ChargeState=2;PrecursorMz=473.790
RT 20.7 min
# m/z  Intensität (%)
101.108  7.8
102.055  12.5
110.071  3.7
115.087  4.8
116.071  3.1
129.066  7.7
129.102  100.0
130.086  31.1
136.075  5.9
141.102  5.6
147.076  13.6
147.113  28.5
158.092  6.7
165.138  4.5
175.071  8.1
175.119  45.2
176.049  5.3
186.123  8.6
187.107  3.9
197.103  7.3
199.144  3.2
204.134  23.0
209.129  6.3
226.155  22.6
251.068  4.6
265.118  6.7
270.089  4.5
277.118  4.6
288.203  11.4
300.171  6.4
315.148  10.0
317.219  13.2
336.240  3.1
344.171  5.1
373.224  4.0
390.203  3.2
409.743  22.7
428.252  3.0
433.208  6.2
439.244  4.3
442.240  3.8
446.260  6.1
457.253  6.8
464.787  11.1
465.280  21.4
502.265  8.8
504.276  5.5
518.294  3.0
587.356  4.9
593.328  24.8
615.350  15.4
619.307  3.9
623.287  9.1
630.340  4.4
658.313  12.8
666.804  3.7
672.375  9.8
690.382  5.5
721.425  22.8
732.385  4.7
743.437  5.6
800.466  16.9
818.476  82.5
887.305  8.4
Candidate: KPKFELGK
Probability correct: 99%
Other contenders: none in contention
Elemental formula: C45H75N11O11; Backbone bonds with an ion: 7 of 7; Source protein: Small ribosomal subunit protein eS1 (RPS3A, P61247); Residues: 220-227
Labelled peaks: 129.10 y1-18, 818.48 y7, 130.09 y1-17, 147.11 y1, 593.33 y5, 204.13 y2, 721.43 y6, 409.74 y7(2+), 226.16 b2, 465.28 p-17(2+), 800.47 b7, 615.35 internal-PKFEL, 317.22 y3, 102.06 imm(E), 464.79 p-18(2+), 672.38 internal-PKFELG, 502.27 internal-PKFE, 186.12 y2-18, 101.11 a1, 209.13 b2-17, 446.26 y4, 277.12 internal-FE, 373.22 internal-PKF, 187.11 y2-17, 390.20 internal-FEL, 336.24 b3-18, 428.25 y4-18, 518.29 internal-KFEL

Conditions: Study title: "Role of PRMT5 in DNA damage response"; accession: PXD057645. In terms of species, the sample is from Homo sapiens. Experimental condition: treatment: untreated. The proteins underwent trypsin digestion. MS instrument: Orbitrap Exploris 240 | fragmentation: HCD.